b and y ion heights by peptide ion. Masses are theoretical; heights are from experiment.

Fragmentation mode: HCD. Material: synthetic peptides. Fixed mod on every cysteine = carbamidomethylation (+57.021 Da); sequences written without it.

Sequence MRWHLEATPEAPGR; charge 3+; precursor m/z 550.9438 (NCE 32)
  165.100 [0.010] y3++
  175.119 [0.040] y1
  288.149 [0.030] b2
  306.147 [0.220] b4++
  313.666 [0.450] y6++
  329.193 [0.130] y3
  362.689 [0.190] b5++
  364.190 [0.040] y7++
  400.230 [0.330] y4
  427.211 [0.640] b6++
  462.729 [0.470] b7++
  474.228 [0.020] b3
  513.253 [0.100] b8++
  529.273 [0.190] y5
  611.287 [0.490] b4
  626.326 [1.000] y6
  724.371 [0.090] b5
  727.373 [0.100] y7
  798.410 [0.160] y8
  853.414 [0.080] b6
  924.451 [0.070] b7
  927.453 [0.090] y9
  1025.499 [0.070] b8
  1040.537 [0.010] y10

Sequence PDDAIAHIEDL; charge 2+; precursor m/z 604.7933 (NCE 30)
  132.102 [0.790] y1
  213.087 [0.960] b2
  247.129 [0.450] y2
  328.114 [0.790] b3
  360.669 [0.920] b7++
  376.171 [0.130] y3
  399.151 [0.770] b4
  417.211 [0.270] b8++
  481.733 [0.550] b9++
  489.255 [0.140] y4
  512.235 [0.200] b5
  539.246 [1.000] b10++
  583.272 [0.270] b6
  626.314 [0.510] y5
  697.352 [0.550] y6
  720.331 [0.670] b7
  810.436 [0.200] y7
  833.415 [0.290] b8
  881.473 [0.210] y8
  962.458 [0.150] b9
  996.500 [0.340] y9
  1077.485 [0.160] b10
  1111.527 [0.550] y10

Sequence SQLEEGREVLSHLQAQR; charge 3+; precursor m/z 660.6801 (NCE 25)
  175.119 [0.103] y1
  216.098 [0.590] b2
  329.182 [0.128] b3
  374.215 [0.103] y3
  376.712 [0.256] y6++
  420.228 [0.205] y7++
  458.225 [0.026] b4
  465.220 [0.051] b8++
  476.770 [0.077] y8++
  502.273 [0.385] y4
  514.754 [0.077] b9++
  526.304 [0.103] y9++
  571.296 [0.077] b10++
  614.812 [0.077] b11++
  615.357 [0.359] y5
  668.876 [0.026] y11++
  683.341 [0.359] b12++
  697.387 [0.179] y12++
  739.884 [0.333] b13++
  752.416 [0.179] y6
  761.908 [0.256] y13++
  803.913 [0.103] b14++
  826.429 [0.513] y14++
  839.448 [0.205] y7
  882.971 [1.000] y15++
  903.461 [0.077] b16++
  929.432 [0.077] b8
  952.532 [0.051] y8
  1028.501 [0.103] b9
  1141.585 [0.077] b10
  1228.617 [0.128] b11

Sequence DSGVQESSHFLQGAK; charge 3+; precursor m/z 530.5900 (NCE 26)
  147.113 [0.070] y1
  203.066 [0.180] b2
  260.088 [0.090] b3
  275.171 [0.060] y3
  359.156 [0.020] b4
  444.240 [0.070] y8++
  487.756 [0.080] y9++
  552.278 [0.210] y10++
  616.307 [0.540] y11++
  663.382 [0.050] y6
  665.841 [0.170] y12++
  694.352 [1.000] y13++
  737.868 [0.050] y14++
  800.441 [0.020] y7
  887.473 [0.020] y8
  974.505 [0.060] y9
  1103.548 [0.030] y10

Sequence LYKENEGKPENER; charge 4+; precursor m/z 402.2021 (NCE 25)
  175.119 [0.010] y1
  322.654 [0.140] y5++
  415.212 [0.060] y7++
  418.204 [0.020] y3
  443.885 [0.240] y11+++
  479.733 [0.020] y8++
  498.239 [1.000] y12+++
  536.755 [0.060] y9++
  547.247 [0.020] y4
  601.276 [0.260] y10++
  644.300 [0.250] y5
  665.323 [0.070] y11++
  829.416 [0.010] y7

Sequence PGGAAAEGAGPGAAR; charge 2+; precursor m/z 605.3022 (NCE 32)
  155.081 [0.200] b2
  175.119 [0.110] y1
  212.103 [0.370] b3
  246.156 [0.060] y2
  283.140 [0.640] b4
  300.167 [0.040] y7++
  317.193 [0.020] y3
  354.177 [0.570] b5
  374.215 [0.020] y4
  425.214 [0.320] b6
  464.236 [0.020] y11++
  471.267 [0.120] y5
  528.289 [0.390] y6
  554.257 [0.210] b7
  599.326 [0.190] y7
  611.278 [0.060] b8
  656.347 [1.000] y8
  682.315 [0.080] b9
  739.337 [0.020] b10
  785.390 [0.840] y9
  856.427 [0.850] y10
  927.464 [0.610] y11
  998.501 [0.140] y12
  1055.523 [0.200] y13
  1112.544 [0.370] y14

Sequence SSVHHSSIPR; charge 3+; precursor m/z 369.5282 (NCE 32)
  175.071 [0.150] b2
  175.119 [0.220] y1
  272.172 [0.590] y2
  274.632 [0.030] b5++
  318.148 [0.020] b6++
  348.693 [0.430] y6++
  385.256 [0.120] y3
  411.199 [0.030] b4
  417.222 [0.420] y7++
  466.757 [0.060] y8++
  472.288 [0.330] y4
  510.273 [0.080] y9++
  548.258 [0.060] b5
  559.320 [1.000] y5
  635.290 [0.030] b6
  696.379 [0.920] y6
  833.438 [0.050] y7

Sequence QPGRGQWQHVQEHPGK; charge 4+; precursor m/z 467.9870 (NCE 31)
  147.113 [0.180] y1
  151.097 [0.090] y3++
  204.134 [0.270] y2
  219.627 [0.040] y4++
  301.187 [1.000] y3
  311.163 [0.060] y8+++
  348.177 [0.040] y6++
  397.711 [0.090] y7++
  405.704 [0.030] b7++
  415.876 [0.010] y10+++
  438.246 [0.060] y4
  439.241 [0.020] b4
  466.241 [0.280] y8++
  496.263 [0.160] b5
  538.263 [0.010] b9++
  548.610 [0.080] y14+++
  567.289 [0.100] y5
  574.945 [0.100] b15+++
  580.961 [0.060] y15+++
  623.310 [0.070] y10++
  624.321 [0.040] b6
  695.347 [0.180] y6
  715.850 [0.030] y12++
  716.347 [0.010] b12++
  794.416 [0.120] y7
  931.474 [0.040] y8

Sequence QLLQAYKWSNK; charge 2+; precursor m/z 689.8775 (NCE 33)
  147.113 [0.340] y1
  242.150 [1.000] b2
  261.156 [0.320] y2
  348.188 [0.420] y3
  355.234 [0.560] b3
  483.293 [0.070] b4
  512.764 [0.080] y8++
  534.267 [0.700] y4
  569.306 [0.130] y9++
  625.848 [0.060] y10++
  662.362 [0.470] y5
  825.425 [0.520] y6
  896.462 [0.810] y7
  1024.521 [0.520] y8
  1137.605 [0.690] y9

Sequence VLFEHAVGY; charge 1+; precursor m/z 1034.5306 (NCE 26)
  360.228 [0.020] b3
  409.208 [0.010] y4
  489.271 [0.020] b4
  546.267 [0.230] y5
  626.330 [0.350] b5
  675.310 [0.050] y6
  697.367 [0.940] b6
  796.435 [1.000] b7
  822.378 [0.080] y7
  853.457 [0.270] b8
  935.462 [0.010] y8

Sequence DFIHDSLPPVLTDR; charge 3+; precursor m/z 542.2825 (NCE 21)
  252.642 [0.010] y4++
  350.703 [0.040] y6++
  391.194 [0.060] y3
  399.229 [1.000] y7++
  414.698 [0.020] b7++
  463.224 [0.170] b8++
  504.278 [0.140] y4
  511.751 [0.060] b9++
  561.285 [0.020] b10++
  603.346 [0.070] y5
  700.399 [0.310] y6
  715.305 [0.050] b6
  797.452 [0.050] y7
  828.389 [0.320] b7
  925.441 [0.010] b8
  1121.563 [0.010] b10

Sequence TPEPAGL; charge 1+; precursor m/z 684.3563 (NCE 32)
  132.102 [0.020] y1
  189.123 [0.050] y2
  199.108 [0.150] b2
  260.160 [0.090] y3
  328.150 [0.170] b3
  357.213 [1.000] y4
  425.203 [0.040] b4
  486.256 [0.050] y5
  496.240 [0.100] b5
  553.262 [0.050] b6
  583.309 [0.080] y6

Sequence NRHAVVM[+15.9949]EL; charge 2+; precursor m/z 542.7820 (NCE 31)
  132.102 [0.070] y1
  240.127 [0.120] b4++
  261.145 [0.030] y2
  271.151 [0.130] b2
  289.662 [0.330] b5++
  339.196 [0.560] b6++
  408.180 [0.270] y3
  412.713 [0.790] b7++
  477.235 [0.370] b8++
  479.247 [0.380] b4
  507.248 [0.090] y4
  578.316 [1.000] b5
  677.384 [0.960] b6
  824.420 [0.250] b7
  953.462 [0.120] b8